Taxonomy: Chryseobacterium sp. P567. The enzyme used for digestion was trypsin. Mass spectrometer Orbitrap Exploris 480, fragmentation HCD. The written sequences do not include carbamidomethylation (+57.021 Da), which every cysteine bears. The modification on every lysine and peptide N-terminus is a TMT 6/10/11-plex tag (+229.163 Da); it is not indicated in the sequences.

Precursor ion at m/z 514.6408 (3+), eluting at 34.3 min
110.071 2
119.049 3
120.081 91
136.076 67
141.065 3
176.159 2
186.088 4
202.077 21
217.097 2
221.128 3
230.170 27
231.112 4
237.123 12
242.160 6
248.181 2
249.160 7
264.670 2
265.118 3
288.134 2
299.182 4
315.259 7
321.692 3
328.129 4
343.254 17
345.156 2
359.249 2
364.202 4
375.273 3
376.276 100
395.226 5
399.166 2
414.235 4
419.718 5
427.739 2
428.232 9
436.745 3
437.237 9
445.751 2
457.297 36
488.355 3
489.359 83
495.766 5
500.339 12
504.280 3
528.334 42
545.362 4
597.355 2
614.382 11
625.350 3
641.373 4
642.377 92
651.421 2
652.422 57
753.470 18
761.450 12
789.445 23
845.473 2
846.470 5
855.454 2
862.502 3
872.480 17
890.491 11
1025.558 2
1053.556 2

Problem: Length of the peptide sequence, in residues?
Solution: 9 amino acid residues.

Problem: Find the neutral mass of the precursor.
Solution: The neutral mass is 1540.901 Da, from (m/z − 1.00728) × 3.

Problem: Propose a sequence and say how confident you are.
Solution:
1) INANFTYIK [99%]

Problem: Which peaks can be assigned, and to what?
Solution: 376.28 [y1] | 489.36 [y2] | 652.42 [y3] | 753.47 [y4] | 343.25 [b1] | 457.30 [b2] | 528.33 [b3] | 642.38 [b4] | 789.45 [b5] | 890.49 [b6] | 1053.56 [b7] | 359.25 [y1-NH3] | 625.35 [b4-NH3] | 872.48 [b6-H2O] | 315.26 [a1] | 500.34 [a3] | 614.38 [a4] | 761.45 [a5] | 862.50 [a6] | 1025.56 [a7] | 186.09 [int NA] | 237.12 [int TY-CO] | 265.12 [int TY] | 120.08 [imm(F)] | 136.08 [imm(Y)] | 230.17 [intact tag]

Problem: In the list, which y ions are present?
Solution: y1, y2, y3 and y4.

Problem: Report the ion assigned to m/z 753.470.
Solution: m/z 753.470 = y4; the last 4 residues (TYIK), charge 1+.